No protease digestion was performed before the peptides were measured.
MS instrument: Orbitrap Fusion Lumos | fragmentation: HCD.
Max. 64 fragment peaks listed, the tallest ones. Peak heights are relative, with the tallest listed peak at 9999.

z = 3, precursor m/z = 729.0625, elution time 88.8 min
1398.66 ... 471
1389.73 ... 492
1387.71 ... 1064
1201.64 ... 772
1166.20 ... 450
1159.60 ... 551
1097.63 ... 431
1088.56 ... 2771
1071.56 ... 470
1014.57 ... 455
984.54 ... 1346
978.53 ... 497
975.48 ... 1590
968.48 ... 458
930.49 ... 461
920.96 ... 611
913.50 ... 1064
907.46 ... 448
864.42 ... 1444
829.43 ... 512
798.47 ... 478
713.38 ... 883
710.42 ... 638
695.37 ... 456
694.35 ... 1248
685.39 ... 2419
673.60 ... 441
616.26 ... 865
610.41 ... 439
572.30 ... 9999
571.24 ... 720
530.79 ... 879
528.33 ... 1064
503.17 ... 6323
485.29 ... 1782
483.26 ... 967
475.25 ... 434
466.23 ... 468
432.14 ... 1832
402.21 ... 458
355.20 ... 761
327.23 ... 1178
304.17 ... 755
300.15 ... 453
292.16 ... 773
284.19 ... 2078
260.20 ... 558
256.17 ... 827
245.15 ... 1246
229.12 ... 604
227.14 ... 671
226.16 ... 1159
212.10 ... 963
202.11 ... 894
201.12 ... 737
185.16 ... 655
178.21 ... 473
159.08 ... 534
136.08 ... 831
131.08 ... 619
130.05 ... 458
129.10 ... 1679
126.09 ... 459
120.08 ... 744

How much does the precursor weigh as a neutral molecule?
First m/z − 1.00728, then × 3: 2184.166 Da.

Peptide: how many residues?
Peptide length = 21 residues.

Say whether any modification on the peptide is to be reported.
No, nothing to report.

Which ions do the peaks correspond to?
475.25 y4
572.30 y5
685.39 y6
798.47 y7
913.50 y8
984.54 y9
1097.63 y10
978.53 y18++
159.08 b2
975.48 b10
1088.56 b11
1201.64 b12
1387.71 b14
694.35 b14++
212.10 b3-H2O
131.08 a2
300.15 internal LAD
355.20 internal PKE
483.26 internal PKEQ

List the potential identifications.
ASASSTNLKDILADLIPKEQA, probability 0.99